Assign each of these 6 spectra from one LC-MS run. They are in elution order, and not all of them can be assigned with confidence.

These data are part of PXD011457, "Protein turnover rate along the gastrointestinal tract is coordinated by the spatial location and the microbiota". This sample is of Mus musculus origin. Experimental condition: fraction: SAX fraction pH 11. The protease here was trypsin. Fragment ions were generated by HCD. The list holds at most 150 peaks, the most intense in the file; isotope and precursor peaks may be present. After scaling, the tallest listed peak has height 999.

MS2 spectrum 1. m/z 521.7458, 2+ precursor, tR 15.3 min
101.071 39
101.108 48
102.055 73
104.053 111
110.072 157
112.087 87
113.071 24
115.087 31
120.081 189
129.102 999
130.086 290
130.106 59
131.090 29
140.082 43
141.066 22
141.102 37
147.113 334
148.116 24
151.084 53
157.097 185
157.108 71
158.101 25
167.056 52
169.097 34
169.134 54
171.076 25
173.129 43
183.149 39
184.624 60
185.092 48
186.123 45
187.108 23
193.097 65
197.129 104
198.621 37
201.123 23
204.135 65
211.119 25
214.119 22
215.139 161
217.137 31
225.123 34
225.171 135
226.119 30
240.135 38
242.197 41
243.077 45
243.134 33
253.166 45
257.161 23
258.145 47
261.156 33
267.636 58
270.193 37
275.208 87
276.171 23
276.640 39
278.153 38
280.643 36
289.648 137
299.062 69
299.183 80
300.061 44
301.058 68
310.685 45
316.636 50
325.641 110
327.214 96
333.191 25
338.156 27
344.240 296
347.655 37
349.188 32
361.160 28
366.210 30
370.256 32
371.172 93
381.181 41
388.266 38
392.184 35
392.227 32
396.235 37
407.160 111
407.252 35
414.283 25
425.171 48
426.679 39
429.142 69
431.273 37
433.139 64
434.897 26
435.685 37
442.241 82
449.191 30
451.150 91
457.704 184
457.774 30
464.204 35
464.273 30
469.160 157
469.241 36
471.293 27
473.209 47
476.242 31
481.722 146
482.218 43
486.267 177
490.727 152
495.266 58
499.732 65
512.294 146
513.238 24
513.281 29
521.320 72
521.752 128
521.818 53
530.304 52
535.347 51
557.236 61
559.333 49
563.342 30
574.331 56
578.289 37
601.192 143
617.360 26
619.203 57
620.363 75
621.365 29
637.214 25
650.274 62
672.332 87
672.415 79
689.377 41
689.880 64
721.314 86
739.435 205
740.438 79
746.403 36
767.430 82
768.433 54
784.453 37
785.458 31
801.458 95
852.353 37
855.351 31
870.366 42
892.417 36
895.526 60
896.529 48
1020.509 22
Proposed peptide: no confident match

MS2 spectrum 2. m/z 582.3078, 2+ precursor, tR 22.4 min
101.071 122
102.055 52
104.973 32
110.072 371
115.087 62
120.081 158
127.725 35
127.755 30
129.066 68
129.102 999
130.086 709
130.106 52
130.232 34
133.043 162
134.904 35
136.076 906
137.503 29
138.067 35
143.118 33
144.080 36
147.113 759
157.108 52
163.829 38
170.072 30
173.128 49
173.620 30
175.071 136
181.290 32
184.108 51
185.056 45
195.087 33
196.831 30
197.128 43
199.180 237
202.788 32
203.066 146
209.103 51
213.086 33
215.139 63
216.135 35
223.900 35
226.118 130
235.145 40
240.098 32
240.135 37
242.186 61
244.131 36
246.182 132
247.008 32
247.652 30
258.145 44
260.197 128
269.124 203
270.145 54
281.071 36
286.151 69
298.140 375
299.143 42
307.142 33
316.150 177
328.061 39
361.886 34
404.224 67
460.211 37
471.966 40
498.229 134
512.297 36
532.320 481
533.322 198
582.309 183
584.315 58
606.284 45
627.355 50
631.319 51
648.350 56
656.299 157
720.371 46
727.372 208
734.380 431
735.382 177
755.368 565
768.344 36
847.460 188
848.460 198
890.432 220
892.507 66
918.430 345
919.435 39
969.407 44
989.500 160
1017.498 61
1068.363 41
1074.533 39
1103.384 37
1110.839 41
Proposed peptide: ERPDTGVYVK - favoured, 70%
Annotated peaks: 102.055 a1, 129.102 y1-H2O, 130.086 y1-NH3, 130.106 y1-H2O 13C, 136.076 immonium Y, 147.113 y1, 240.135 int. TGV-H2O, 246.182 y2, 258.145 int. TGV, 269.124 b2-NH3, 286.151 b2, 498.229 b4, 582.309 prec^2, 656.299 b6, 727.372 a7, 755.368 b7, 890.432 a8, 918.430 b8, 919.435 b8 13C, 989.500 a9, 1017.498 b9

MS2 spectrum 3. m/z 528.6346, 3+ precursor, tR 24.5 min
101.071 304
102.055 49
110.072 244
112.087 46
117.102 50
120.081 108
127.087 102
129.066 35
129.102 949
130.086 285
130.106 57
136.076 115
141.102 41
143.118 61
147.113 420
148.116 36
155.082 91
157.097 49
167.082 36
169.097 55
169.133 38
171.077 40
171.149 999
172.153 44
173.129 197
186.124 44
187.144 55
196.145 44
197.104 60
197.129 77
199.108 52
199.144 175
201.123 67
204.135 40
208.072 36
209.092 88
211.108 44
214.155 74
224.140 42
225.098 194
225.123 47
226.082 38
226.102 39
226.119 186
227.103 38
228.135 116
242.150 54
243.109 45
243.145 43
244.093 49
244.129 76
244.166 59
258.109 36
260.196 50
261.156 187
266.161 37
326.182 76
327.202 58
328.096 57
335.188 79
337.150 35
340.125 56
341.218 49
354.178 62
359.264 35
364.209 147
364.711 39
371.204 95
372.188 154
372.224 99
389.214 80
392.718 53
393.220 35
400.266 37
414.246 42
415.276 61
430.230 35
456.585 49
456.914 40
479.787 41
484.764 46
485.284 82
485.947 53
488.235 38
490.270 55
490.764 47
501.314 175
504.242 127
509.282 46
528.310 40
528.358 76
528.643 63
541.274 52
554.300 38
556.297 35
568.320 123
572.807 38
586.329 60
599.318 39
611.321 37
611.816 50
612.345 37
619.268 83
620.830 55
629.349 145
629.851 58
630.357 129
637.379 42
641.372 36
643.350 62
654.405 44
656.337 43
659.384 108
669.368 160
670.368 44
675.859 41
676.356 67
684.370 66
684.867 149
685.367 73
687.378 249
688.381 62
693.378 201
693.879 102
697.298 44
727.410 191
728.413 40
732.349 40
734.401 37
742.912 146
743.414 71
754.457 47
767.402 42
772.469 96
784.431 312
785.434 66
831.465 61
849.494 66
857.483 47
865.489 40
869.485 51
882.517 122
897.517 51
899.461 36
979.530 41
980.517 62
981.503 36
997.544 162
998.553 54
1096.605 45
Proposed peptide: RVGTATTLGPETRPK - secure, 99%
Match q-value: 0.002; Source protein: Protein BNIP5 (Bnip5, Q8CC96); Position in protein: 323-337
Annotated peaks: 102.055 immonium E, 112.087 immonium R-NH3, 120.081 b2-NH3^2, 129.102 y1-H2O, 130.086 y1-NH3, 130.106 y1-H2O 13C, 147.113 y1, 148.116 y1 13C, 243.145 b5^2, 244.166 y2, 335.188 b7-H2O^2, 364.209 y6^2, 364.711 y6^2 13C, 392.718 y7^2, 393.220 y7^2 13C, 400.266 y3, 414.246 b4, 485.284 b5, 501.314 y4, 568.320 b6-H2O, 586.329 b6, 612.345 y5-H2O, 659.384 a7, 669.368 b7-H2O, 670.368 b7-H2O 13C, 687.378 b7, 688.381 b7 13C, 727.410 y6, 728.413 y6 13C, 767.402 y7-NH3, 784.431 y7, 785.434 y7 13C, 857.483 b9, 897.517 y8

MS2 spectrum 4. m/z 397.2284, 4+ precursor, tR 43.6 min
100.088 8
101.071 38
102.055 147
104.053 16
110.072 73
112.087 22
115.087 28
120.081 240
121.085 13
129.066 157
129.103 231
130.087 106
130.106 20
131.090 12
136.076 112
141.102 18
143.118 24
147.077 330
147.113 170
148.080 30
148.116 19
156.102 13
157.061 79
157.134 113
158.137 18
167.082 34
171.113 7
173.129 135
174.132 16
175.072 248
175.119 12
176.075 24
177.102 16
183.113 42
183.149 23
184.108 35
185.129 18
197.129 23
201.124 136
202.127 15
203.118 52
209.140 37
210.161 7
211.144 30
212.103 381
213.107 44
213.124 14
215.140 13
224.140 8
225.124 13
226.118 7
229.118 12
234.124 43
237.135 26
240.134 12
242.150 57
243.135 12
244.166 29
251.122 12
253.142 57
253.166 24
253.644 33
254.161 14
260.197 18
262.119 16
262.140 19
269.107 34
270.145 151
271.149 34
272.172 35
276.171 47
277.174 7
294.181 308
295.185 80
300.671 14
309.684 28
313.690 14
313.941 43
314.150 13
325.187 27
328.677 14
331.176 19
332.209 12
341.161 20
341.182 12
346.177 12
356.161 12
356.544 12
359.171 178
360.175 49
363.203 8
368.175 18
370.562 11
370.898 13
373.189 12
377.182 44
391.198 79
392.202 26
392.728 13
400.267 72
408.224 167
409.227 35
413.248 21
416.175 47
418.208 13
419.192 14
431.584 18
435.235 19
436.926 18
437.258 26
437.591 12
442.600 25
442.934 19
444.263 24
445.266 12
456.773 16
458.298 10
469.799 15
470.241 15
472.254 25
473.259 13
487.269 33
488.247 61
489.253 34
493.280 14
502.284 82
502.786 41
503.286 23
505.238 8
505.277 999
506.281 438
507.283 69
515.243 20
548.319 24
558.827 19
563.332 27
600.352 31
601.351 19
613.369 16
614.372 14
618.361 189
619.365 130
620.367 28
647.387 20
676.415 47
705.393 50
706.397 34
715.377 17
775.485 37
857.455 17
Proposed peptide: unassigned

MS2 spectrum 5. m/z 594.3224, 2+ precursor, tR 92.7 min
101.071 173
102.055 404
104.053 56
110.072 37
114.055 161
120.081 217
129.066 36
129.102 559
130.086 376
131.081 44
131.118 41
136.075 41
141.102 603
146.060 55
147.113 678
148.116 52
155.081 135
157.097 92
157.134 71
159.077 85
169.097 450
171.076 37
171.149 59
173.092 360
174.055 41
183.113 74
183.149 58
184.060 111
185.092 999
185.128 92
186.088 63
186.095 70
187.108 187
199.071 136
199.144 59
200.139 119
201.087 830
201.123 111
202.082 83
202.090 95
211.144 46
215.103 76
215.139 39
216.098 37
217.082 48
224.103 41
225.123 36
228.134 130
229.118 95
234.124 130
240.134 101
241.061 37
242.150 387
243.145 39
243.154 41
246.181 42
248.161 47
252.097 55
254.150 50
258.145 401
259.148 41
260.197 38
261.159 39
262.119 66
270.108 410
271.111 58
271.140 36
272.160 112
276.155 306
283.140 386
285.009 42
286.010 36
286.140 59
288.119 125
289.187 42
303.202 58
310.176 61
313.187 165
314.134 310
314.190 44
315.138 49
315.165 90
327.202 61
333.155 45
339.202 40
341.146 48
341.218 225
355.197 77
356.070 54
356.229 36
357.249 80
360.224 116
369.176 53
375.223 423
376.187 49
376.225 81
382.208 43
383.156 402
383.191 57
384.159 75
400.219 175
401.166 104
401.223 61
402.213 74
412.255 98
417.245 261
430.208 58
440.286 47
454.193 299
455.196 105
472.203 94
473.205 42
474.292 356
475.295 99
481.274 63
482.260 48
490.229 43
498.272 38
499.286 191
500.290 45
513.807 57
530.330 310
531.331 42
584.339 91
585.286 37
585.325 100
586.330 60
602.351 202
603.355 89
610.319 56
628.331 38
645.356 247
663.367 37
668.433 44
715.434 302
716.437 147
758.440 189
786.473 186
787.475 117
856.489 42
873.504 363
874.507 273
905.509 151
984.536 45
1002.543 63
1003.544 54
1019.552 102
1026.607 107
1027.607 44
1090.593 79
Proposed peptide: PANFLDLGGGVK - probable, 90%
Annotated peaks: 120.081 immonium F, 129.102 y1-H2O, 130.086 y1-NH3, 141.102 a2, 147.113 y1, 148.116 y1 13C, 169.097 b2, 228.134 int. LGG, 246.181 y2, 271.140 int. GGGV, 283.140 b3, 286.140 int. DLG, 303.202 y3, 333.155 int. ANF, 360.224 y4, 376.187 int. FLD, 400.219 y5-NH3, 401.223 y5-NH3 13C, 402.213 a4, 417.245 y5, 430.208 b4, 490.229 int. NFLD, 530.330 y6, 531.331 y6 13C, 585.325 prec-H2O^2, 628.331 y7-NH3, 645.356 y7, 758.440 y8, 905.509 y9, 1019.552 y10, 1090.593 y11

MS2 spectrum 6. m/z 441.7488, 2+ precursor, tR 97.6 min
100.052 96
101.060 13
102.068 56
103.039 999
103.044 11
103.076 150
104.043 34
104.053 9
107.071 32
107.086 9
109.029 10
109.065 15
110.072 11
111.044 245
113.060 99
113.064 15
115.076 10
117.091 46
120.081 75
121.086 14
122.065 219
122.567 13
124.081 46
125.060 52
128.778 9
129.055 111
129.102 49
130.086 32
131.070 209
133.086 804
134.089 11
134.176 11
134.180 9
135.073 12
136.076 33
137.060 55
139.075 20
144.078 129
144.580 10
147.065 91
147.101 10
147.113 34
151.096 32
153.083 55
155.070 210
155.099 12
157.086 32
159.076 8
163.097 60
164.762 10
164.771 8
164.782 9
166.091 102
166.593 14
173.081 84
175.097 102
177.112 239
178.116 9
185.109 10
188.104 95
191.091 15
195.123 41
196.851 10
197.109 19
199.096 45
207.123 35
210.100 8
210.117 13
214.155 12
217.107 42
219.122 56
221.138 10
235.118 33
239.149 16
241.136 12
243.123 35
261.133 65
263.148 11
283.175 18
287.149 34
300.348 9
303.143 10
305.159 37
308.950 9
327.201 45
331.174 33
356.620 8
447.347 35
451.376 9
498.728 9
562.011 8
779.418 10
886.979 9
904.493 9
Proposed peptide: no confident match